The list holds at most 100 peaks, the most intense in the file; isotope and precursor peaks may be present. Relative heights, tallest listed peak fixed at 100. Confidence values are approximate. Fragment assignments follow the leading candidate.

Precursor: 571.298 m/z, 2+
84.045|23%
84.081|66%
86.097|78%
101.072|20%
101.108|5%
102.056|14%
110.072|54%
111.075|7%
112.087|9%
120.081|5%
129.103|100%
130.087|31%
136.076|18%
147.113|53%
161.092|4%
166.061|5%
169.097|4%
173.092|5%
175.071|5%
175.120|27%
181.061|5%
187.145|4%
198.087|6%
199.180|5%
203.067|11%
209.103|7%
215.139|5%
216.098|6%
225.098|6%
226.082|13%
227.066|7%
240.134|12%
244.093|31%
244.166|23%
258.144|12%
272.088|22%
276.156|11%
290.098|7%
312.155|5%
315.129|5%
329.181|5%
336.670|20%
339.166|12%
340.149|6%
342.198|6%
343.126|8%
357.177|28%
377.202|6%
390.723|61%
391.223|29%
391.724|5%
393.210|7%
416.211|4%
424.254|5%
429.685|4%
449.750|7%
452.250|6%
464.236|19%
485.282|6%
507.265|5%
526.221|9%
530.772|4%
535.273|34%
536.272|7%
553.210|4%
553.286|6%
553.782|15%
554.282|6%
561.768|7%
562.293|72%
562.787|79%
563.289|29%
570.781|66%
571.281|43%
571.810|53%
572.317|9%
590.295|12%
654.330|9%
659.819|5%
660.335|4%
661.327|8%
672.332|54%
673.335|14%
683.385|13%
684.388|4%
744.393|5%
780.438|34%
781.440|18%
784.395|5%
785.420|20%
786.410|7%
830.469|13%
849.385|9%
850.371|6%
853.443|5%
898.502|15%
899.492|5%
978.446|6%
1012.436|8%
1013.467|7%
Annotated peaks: 84.045 imm(E-H2O) | 84.081 imm(K-NH3) | 86.097 imm(L/I) | 101.072 a1 | 101.108 imm(K) | 102.056 imm(E) | 110.072 imm(H) | 111.075 imm(H) 13C | 129.103 y1-H2O | 130.087 y1-NH3 | 147.113 y1 | 209.103 int(HA) | 216.098 a2 | 226.082 b2-H2O | 227.066 b2-NH3 | 244.093 b2 | 258.144 y2-H2O | 276.156 y2 | 329.181 a3 | 336.670 y6²⁺ | 339.166 b3-H2O | 340.149 b3-NH3 | 357.177 b3 | 377.202 y3 | 393.210 y7²⁺ | 449.750 y8²⁺ | 452.250 b4-H2O | 464.236 y4 | 507.265 y9²⁺ | 535.273 y5 | 536.272 y5 13C | 562.293 precursor-H2O²⁺ | 562.787 precursor-NH3²⁺ | 563.289 precursor-NH3²⁺ 13C | 590.295 b5-NH3 | 661.327 b6-NH3 | 672.332 y6 | 673.335 y6 13C | 785.420 y7 | 898.502 y8 | 978.446 b9-NH3
Assignment: QDLIHASTEK [secure, 99%]
Formula: C48H80N14O18 | Theoretical neutral mass: 1140.5775 Da | Matched intensity: 59% | Bond coverage: 9 of 9 | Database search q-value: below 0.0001 | Neutral mass: 1140.581 Da | Residues the ladder does not order: none

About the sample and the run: The study covers Homo sapiens and Mus musculus. For digestion, trypsin was used. These spectra were measured on Q Exactive.